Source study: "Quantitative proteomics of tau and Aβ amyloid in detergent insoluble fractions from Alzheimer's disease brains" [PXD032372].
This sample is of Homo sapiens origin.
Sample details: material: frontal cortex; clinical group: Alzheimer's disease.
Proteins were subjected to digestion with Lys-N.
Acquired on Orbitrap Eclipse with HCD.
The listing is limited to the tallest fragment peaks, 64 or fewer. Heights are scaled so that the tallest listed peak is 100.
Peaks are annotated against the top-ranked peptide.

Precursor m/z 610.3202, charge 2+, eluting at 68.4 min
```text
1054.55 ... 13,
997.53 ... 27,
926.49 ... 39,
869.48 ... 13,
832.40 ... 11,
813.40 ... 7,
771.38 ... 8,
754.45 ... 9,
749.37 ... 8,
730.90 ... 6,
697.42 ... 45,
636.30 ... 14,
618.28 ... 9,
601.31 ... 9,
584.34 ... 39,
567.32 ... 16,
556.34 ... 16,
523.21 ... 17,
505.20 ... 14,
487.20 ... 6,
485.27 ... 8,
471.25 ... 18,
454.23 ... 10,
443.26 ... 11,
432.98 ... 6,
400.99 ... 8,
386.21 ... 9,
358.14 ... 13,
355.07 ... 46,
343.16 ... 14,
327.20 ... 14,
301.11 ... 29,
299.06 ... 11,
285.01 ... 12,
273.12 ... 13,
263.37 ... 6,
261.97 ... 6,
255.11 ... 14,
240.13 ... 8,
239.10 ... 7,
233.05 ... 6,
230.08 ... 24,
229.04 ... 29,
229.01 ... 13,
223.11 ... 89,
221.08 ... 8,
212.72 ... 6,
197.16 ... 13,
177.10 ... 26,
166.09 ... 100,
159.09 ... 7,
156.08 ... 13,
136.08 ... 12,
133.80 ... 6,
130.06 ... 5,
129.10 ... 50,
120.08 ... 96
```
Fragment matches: {"y(1)": 166.09, "y(2)": 223.11, "y(6)": 523.21, "y(7)": 636.30, "y(8)": 749.37, "b(4)": 471.25, "b(5)": 584.34, "b(6)": 697.42, "b(7)": 754.45, "b(8)": 869.48, "b(9)": 926.49, "b(10)": 997.53, "b(11)": 1054.55, "y(6)-H2O": 505.20, "y(7)-H2O": 618.28, "b(2)-H2O": 240.13, "b(4)-NH3": 454.23, "b(5)-NH3": 567.32, "a(4)": 443.26, "a(5)": 556.34, "precursor-H2O 2+": 601.31, "GDG internal": 230.08, "GDGA internal": 301.11, "NVL internal": 327.20, "ENV internal": 343.16, "immonium F": 120.08}
Top candidate: KENVLIGDGAGF
Estimated probability: 99%
PTMs: none
Elemental formula: C54H86N14O18
Calculated monoisotopic mass: 1218.6245 Da
Mass error: +1.1 ppm
Bonds covered: 8 of 11
Protein: Medium-chain specific acyl-CoA dehydrogenase, mitochondrial (ACADM, P11310)
Measured neutral mass: 1218.626 Da